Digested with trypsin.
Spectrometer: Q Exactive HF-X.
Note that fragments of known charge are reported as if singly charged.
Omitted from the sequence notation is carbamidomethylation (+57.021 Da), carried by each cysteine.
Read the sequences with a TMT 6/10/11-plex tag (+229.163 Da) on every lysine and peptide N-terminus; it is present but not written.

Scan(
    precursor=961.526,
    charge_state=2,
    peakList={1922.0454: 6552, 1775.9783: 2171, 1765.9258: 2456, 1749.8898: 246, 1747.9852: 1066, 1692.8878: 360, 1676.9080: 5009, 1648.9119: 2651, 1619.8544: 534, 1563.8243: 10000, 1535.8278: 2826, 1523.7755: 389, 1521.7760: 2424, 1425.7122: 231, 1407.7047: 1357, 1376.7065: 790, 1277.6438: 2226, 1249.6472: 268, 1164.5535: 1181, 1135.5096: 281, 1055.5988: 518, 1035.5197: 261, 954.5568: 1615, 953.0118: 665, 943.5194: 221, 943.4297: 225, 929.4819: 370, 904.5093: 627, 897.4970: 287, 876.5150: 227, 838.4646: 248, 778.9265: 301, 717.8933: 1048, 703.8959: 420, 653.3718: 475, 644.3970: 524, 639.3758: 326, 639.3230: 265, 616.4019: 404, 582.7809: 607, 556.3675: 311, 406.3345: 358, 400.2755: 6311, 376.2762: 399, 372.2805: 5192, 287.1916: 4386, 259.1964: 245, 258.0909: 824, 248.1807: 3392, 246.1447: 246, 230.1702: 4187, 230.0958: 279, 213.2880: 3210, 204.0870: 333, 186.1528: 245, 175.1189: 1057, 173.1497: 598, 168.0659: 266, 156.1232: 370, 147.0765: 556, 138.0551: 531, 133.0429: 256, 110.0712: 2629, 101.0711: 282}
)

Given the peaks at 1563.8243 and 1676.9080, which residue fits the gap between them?
Gap: 113.0837 | Match: leucine or isoleucine (L/I) | Residue mass: 113.0841

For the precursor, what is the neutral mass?
Using (m/z − 1.00728) × 2, the mass is 1921.037 Da.

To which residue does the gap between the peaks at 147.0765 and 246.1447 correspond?
A gap of 99.0682 fits valine (V), residue mass 99.0684.

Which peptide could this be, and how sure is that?
1. GLPFGCSKEEIVQ - 99%

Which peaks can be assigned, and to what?
  101.0711 Imm-Q
  133.0429 Imm-C(cam)
  147.0765 y(1)
  230.1702 intact tag
  246.1447 y(2)
  259.1964 a(1)
  287.1916 b(1)
  372.2805 a(2)
  400.2755 b(2)
  616.4019 a(4)
  644.3970 b(4)
  653.3718 b(8)^2+
  717.8933 b(9)^2+
  953.0118 prec-17^2+
  1407.7047 y(10)-18
  1425.7122 y(10)
  1535.8278 a(10)
  1563.8243 b(10)
  1648.9119 a(11)
  1676.9080 b(11)
  1747.9852 a(12)
  1775.9783 b(12)
  1922.0454 prec